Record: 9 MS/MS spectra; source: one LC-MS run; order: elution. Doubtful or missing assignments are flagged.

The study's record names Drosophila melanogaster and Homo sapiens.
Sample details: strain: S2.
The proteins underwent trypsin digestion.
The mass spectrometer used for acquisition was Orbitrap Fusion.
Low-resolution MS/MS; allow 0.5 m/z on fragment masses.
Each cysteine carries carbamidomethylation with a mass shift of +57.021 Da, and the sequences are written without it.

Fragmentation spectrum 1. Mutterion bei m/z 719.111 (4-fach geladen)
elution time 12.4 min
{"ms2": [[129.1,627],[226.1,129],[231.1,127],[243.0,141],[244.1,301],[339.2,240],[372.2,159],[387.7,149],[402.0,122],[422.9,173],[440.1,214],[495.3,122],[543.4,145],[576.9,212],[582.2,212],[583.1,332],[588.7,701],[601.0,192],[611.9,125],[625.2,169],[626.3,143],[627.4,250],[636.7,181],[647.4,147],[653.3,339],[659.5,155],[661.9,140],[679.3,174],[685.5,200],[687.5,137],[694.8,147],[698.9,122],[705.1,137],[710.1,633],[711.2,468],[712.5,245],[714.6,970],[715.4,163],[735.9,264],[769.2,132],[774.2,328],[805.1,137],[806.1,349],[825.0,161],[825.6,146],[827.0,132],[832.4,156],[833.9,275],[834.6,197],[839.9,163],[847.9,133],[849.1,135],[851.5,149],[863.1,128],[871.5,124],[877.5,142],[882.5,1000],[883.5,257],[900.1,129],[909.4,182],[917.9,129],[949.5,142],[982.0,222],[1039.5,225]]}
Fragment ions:
* 244.1 = y2+ +PK
* 402.0 = y4+ +AS
* 543.4 = y11++
* 712.5 = y14++ +HSN
* 833.9 = y17++ +GSV
* 882.5 = y18++ +P
* 588.7 = y18+++
* 917.9 = y19++ +A
* 982.0 = y21++ +GA
* 1039.5 = y22++ +N[Deamidated]
* 243.0 = b2+ +QN
* 129.1 = y1-H2O+
* 949.5 = b9-H2O+
* 226.1 = b2-NH3+ or y2-H2O+
* 339.2 = b3-NH3+ or y7++
* 774.2 = y8+ or y24+++
* 714.6 = precursor-H2O++++
Proposed peptide: QNLTPLKN[Deamidated]GAAPGSVHSNHSSPSSTASPK selected as M+1
Probability correct: 85%

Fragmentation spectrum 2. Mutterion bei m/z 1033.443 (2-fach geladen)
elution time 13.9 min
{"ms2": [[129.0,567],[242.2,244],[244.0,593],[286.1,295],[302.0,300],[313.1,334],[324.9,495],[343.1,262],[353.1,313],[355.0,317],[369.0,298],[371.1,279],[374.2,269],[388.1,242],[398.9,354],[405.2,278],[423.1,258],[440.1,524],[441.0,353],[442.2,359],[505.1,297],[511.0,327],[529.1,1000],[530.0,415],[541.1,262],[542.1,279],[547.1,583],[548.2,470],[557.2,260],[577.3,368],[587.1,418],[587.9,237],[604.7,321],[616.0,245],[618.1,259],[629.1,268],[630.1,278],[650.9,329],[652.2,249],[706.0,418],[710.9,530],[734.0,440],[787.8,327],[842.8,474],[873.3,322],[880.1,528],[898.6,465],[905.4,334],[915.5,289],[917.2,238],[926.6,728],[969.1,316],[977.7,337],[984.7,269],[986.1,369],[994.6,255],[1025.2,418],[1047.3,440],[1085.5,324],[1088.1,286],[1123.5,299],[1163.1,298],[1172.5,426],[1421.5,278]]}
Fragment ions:
* 577.3 = y5+
* 905.4 = y8+ +AEQ
* 1047.3 = y10+ +AA
* 710.9 = y14++
* 405.2 = b4+
* 547.1 = b6+ +AA
* 129.0 = y1-H2O+
* 374.2 = y3-NH3+
* 286.1 = b3-H2O+
* 388.1 = b4-NH3+
* 529.1 = b6-H2O+
* 618.1 = a7+
* 530.0 = b6-H2O+ isotope
Proposed peptide: SSETAAVSNGDAAAEQAN[Deamidated]DEK
Probability correct: 35%
Next best: SSETAAVSNGDAAAEQ[Deamidated]ANDEK - 15%
The doubt is over which residue is modified.

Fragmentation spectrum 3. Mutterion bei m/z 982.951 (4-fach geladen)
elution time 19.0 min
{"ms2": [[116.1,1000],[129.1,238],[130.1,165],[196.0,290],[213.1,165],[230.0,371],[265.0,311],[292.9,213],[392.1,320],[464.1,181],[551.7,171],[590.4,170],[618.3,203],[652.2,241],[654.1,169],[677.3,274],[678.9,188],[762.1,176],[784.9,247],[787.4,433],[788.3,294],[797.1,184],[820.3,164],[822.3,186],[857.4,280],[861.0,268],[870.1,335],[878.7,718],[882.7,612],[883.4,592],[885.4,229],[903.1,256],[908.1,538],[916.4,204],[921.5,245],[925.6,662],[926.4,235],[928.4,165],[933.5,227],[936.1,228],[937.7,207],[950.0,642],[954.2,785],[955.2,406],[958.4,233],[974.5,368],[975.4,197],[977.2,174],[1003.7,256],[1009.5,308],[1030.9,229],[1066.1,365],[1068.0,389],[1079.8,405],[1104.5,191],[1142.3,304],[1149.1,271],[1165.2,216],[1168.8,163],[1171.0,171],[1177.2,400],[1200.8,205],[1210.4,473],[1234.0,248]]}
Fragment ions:
* 116.1 = y1+ +P
* 230.0 = y2+ +N
* 292.9 = b2+ +EY
* 392.1 = b3+ +V
* 618.3 = b5+ +LL
* 1030.9 = b17++
* 1079.8 = b18++ +V
* 1068.0 = b27+++
* 265.0 = a2+
Proposed peptide: EYVLLHENSKEDQEDDDVHIKDEPHDAPTEVANP selected as M+1
Probability correct: 75%

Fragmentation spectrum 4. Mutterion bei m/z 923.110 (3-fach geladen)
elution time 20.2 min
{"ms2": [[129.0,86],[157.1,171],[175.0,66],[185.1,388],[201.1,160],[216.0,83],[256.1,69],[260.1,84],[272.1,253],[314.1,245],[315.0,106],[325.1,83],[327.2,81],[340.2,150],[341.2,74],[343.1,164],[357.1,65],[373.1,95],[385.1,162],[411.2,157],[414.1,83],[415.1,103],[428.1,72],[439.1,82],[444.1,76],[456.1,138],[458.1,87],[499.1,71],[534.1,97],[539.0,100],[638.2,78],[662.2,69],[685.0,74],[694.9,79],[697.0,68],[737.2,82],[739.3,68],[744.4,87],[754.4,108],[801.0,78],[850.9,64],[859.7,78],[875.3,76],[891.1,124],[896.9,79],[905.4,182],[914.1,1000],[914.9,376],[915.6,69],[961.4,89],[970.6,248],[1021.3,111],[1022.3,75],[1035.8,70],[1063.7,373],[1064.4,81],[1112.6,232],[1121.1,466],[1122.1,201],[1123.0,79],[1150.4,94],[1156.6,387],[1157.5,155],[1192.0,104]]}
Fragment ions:
* 175.0 = y1+ +R
* 662.2 = y7+
* 1021.3 = y11+
* 1150.4 = y12+ +E
* 694.9 = y14++ +HT
* 744.4 = y15++ +V
* 914.1 = y18++ +PLE
* 970.6 = y19++ +I
* 1063.7 = y21++ +GE
* 1121.1 = y22++ +N[Deamidated]
* 1156.6 = y23++ +A
* 1192.0 = y24++ +A
* 185.1 = b2+ +LA
* 314.1 = b3+ +E
* 385.1 = b4+ +A
* 456.1 = b5+ +A
* 272.1 = y2-NH3+
* 343.1 = y3-NH3+
* 357.1 = a4+
* 428.1 = a5+
* 157.1 = a2+ or y1-H2O+
* 961.4 = b19++ or y19-H2O++
* 1022.3 = y11+ isotope
Proposed peptide: LAEAAAN[Deamidated]GEIPLEVHTESSNAGASSANR
Probability correct: 98%

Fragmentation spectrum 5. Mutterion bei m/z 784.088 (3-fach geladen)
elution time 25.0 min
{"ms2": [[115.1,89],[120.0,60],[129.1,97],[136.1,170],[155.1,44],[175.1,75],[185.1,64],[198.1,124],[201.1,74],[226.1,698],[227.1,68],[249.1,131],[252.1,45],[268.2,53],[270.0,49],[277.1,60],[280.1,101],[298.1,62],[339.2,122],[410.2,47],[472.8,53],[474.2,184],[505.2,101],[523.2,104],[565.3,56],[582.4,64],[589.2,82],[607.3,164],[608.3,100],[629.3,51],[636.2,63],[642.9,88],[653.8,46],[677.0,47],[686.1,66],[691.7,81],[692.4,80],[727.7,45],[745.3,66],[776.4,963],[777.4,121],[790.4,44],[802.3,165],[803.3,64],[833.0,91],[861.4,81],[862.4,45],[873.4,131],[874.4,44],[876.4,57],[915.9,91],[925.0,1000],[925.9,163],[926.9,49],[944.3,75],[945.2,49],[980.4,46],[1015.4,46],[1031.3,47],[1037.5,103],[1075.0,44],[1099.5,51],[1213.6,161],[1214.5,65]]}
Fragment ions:
* 175.1 = y1+ +R
* 474.2 = y4+ +GNK
* 589.2 = y5+ +N[Deamidated]
* 745.3 = y7+ +GV
* 802.3 = y8+ +G
* 873.4 = y9+ +A
* 944.3 = y10+ +A
* 472.8 = y10++
* 1213.6 = y13+ +PTA
* 607.3 = y13++
* 642.9 = y14++ +A
* 727.7 = y16++ +GL
* 776.4 = y17++ +P
* 833.0 = y18++ +I
* 876.4 = y19++ +S
* 925.0 = y20++ +P
* 1037.5 = y22++ +PQ
* 277.1 = b2+ +YL
* 1099.5 = y12-NH3+
* 915.9 = y20-H2O++
* 249.1 = a2+
* 136.1 = Y immonium
* 803.3 = y8+ isotope
* 874.4 = y9+ isotope
* 945.2 = y10+ isotope
* 1214.5 = y13+ isotope
Proposed peptide: YLPQPSIPGLAPTAAAGGVN[Deamidated]GNKR
Probability correct: 98%

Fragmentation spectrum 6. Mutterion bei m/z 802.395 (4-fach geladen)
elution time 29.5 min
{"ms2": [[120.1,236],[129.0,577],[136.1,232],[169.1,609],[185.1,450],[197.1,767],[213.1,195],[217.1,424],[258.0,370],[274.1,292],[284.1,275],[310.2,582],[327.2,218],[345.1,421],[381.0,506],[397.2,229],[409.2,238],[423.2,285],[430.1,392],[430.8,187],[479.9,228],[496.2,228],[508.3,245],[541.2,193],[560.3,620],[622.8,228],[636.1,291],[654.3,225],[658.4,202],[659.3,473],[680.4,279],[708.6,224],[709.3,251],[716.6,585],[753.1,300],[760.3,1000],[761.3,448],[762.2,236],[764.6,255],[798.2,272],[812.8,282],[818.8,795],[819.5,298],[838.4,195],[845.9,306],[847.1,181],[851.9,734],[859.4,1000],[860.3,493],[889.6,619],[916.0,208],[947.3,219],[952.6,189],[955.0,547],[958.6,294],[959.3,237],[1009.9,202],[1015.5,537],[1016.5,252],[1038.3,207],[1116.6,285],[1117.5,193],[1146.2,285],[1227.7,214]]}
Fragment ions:
* 423.2 = y3+ +TFR
* 560.3 = y4+ +H
* 659.3 = y5+ +V
* 760.3 = y6+ +T
* 859.4 = y7+ +V
* 958.6 = y8+ +V
* 479.9 = y8++
* 1015.5 = y9+ +G
* 508.3 = y9++
* 1116.6 = y10+ +T
* 622.8 = y12++ +GA
* 680.4 = y13++ +N[Deamidated]
* 959.3 = y18++
* 1146.2 = y21++ +DCV
* 764.6 = y21+++
* 1227.7 = y22++ +Y
* 818.8 = y22+++
* 851.9 = y23+++ +V
* 889.6 = y24+++ +L
* 955.0 = y26+++ +PV
* 129.0 = b2+ +AG
* 258.0 = b3+ +E
* 345.1 = b4+ +S
* 541.2 = b6+ +PV
* 654.3 = b7+ +L
* 798.2 = precursor-H2O++++
* 120.1 = F immonium
* 136.1 = Y immonium
* 761.3 = y6+ isotope
* 860.3 = y7+ isotope
* 1016.5 = y9+ isotope
* 1117.5 = y10+ isotope
Proposed peptide: AGESPVLVYDCVHSYLGN[Deamidated]GATGVVTVHTFR
Probability correct: 90%

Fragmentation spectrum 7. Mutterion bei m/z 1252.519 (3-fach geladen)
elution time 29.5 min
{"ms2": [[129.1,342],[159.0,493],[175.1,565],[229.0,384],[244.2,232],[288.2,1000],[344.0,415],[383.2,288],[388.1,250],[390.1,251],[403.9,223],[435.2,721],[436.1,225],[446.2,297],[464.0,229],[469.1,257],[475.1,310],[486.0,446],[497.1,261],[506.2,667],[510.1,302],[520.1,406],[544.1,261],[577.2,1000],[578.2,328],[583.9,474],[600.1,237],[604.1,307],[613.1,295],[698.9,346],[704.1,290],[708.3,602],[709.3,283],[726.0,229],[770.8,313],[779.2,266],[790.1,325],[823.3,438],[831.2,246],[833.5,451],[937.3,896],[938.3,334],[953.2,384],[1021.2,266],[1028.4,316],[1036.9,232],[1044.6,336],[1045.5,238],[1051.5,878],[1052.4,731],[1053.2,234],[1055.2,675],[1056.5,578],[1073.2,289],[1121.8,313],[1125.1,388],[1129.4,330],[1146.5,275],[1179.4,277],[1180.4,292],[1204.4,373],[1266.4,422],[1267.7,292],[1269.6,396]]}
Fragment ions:
* 175.1 = y1+ +R
* 288.2 = y2+ +L
* 435.2 = y3+ +F
* 506.2 = y4+ +A
* 577.2 = y5+ +A
* 708.3 = y6+ +M
* 823.3 = y7+ +D
* 937.3 = y8+ +N
* 469.1 = y8++
* 1051.5 = y9+ +N
* 1179.4 = y10+ +Q
* 1266.4 = y11+ +S
* 833.5 = y14++ +WNV
* 520.1 = b5+
* 159.0 = W immonium
* 436.1 = y3+ isotope
* 578.2 = y5+ isotope
* 709.3 = y6+ isotope
* 938.3 = y8+ isotope
* 1052.4 = y9+ isotope
Proposed peptide: GNSNFN[Deamidated]GGGSSSGGGGSNSYNNDWNVSQNNDMAAFLR selected as M+1
Probability correct: 35%
Next best: GNSNFNGGGSSSGGGGSNSYN[Deamidated]NDWNVSQNNDMAAFLR selected as M+1 - 15%; GNSNFNGGGSSSGGGGSNSYNN[Deamidated]DWNVSQNNDMAAFLR selected as M+1 - 15%; GNSNFNGGGSSSGGGGSN[Deamidated]SYNNDWNVSQNNDMAAFLR selected as M+1 - 15%

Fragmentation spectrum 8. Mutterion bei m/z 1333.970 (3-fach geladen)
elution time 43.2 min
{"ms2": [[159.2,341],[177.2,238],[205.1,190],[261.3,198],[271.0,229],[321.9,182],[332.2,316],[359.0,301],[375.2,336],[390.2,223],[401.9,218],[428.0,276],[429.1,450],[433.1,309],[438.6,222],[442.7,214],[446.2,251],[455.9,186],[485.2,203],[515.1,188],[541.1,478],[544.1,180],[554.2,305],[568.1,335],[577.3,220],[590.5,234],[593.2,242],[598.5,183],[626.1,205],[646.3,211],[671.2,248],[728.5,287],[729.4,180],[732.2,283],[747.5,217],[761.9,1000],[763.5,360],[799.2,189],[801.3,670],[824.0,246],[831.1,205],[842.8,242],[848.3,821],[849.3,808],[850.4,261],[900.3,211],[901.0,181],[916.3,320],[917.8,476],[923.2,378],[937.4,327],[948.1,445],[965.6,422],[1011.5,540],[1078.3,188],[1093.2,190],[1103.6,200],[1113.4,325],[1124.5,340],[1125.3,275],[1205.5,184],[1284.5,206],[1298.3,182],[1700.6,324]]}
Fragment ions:
* 375.2 = y3+ +SIR
* 446.2 = y4+ +A
* 593.2 = y5+ +F
* 848.3 = y8+ +SPA
* 1011.5 = y9+ +Y
* 1124.5 = y10+ +L
* 1284.5 = y11+ +C
* 541.1 = b5+
* 801.3 = b7+ +FL
* 429.1 = y4-NH3+
* 646.3 = y6-H2O+
* 671.2 = b6-NH3+
* 1103.6 = b19-H2O++
* 271.0 = y2-NH3+ or b5++
* 1125.3 = y10+ isotope
Proposed peptide: EINIAFLPYECQVFSLDSPDTFQCLYSPAFASIR selected as M+1
Probability correct: 75%
Next best: EINIAFLPYECQVFSLDSPDTFQ[Deamidated]CLYSPAFASIR - 10%
Either deamidation, or the instrument picked a heavier isotope.

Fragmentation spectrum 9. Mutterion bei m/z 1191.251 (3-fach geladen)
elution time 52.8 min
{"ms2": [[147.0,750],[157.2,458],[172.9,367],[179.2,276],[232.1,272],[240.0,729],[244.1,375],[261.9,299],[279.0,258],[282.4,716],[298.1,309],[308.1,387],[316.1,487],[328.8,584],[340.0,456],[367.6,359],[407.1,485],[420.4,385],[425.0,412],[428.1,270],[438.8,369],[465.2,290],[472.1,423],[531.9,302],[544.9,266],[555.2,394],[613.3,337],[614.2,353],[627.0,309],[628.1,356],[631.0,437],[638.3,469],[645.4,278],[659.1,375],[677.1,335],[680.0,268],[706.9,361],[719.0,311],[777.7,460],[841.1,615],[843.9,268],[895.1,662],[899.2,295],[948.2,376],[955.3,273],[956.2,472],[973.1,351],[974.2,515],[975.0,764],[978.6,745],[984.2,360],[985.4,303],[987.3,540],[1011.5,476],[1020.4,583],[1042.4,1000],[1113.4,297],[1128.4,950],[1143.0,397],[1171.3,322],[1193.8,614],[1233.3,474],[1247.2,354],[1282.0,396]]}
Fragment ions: no assignments
Proposed peptide: unknown